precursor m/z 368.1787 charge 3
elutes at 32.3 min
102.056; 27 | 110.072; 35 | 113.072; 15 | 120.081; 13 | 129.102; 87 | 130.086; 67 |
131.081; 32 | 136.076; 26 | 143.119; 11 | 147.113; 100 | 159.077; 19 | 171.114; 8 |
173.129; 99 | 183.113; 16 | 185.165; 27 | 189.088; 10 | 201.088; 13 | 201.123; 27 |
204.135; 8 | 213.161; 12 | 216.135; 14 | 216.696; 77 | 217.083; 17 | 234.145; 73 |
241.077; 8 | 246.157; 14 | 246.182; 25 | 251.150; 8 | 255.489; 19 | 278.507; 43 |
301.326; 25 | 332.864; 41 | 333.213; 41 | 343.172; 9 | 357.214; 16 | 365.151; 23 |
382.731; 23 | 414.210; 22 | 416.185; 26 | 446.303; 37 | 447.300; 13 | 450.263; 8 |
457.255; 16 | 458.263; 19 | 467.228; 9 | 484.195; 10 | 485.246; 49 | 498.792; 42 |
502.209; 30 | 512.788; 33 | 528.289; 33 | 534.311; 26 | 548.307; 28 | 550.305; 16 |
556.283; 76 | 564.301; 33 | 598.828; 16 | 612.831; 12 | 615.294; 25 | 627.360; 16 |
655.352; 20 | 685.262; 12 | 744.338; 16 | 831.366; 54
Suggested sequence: ASLSELHCDK, 0.99
Mods: none
Error: +1.6 ppm
Neutral mass: 1101.514 Da
Peptide ends: one end was not made by the enzyme
Ion assignments: 102.06: immonium E, 110.07: immonium H, 129.10: y1-H2O, 130.09: y1-NH3, 131.08: a2, 147.11: y1, 159.08: b2, 365.15: y3, 416.19: y7++, 467.23: internal SELH, 484.20: y4-H2O, 502.21: y4, 615.29: y5, 744.34: y6, 831.37: y7

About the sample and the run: Sample organism: Mus musculus. Recorded for this sample: strain: C57BL/10J; extract: SDS lysate, MED FASP LysC and trypsin digest. Cleavage enzyme: trypsin. The instrument was Q Exactive HF, and the fragmentation method was HCD.